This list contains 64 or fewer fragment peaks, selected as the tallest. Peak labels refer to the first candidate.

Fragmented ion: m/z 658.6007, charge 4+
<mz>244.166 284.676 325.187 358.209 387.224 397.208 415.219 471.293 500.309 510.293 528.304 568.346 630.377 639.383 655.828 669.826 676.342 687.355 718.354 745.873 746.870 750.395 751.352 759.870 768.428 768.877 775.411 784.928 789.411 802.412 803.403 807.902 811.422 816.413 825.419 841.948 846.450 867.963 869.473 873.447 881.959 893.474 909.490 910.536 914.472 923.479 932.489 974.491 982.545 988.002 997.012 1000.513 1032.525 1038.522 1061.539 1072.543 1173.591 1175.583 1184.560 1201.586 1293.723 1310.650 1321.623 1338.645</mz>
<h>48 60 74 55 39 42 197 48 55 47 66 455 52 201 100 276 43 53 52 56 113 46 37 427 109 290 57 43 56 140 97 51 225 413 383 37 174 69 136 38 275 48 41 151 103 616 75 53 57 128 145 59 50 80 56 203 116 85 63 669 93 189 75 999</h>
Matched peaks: 244.166 -> y2 +PK, 358.209 -> y3 +N, 471.293 -> y4 +L, 568.346 -> y5 +P, 284.676 -> y5++, 639.383 -> y6 +A, 768.428 -> y7 +E, 869.473 -> y8 +T, 893.474 -> y16++, 676.342 -> b5, 775.411 -> b6 +V, 846.450 -> b7 +A, 1072.543 -> b9 +PE, 1201.586 -> b10 +E, 1338.645 -> b11 +H, 669.826 -> b11++, 718.354 -> b12++ +P, 768.877 -> b13++ +T, 825.419 -> b14++ +L, 881.959 -> b15++ +L, 932.489 -> b16++ +T, 997.012 -> b17++ +E, 1032.525 -> b18++ +A, 1184.560 -> b10-NH3, 1321.623 -> b11-NH3, 759.870 -> b13-H2O++, 816.413 -> b14-H2O++, 873.447 -> b15-NH3++, 923.479 -> b16-H2O++, 988.002 -> b17-H2O++, 1173.591 -> a10, 1310.650 -> a11, 325.187 -> internal-PLN, 397.208 -> internal-VAPE, 415.219 -> internal-LTEA
Interpretation: YNELRVAPEEHPTLLTEAPLNPK (99%)
Mods: none; Chemical formula: C118H187N31O37; Precursor mass error: +1.2 ppm; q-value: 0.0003; Observed mass: 2630.374 Da; Cleavage: one end was not made by the enzyme

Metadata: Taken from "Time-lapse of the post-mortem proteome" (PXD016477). Taxonomy: Mus musculus. The sample: strain: CBB6F1; material: mandible (dentary); genotype: wild type; treatment: post-mortem at 21 °C; time: 24 h post-mortem. Peptides were produced with trypsin as the protease. Tandem mass spectra were obtained on Q Exactive.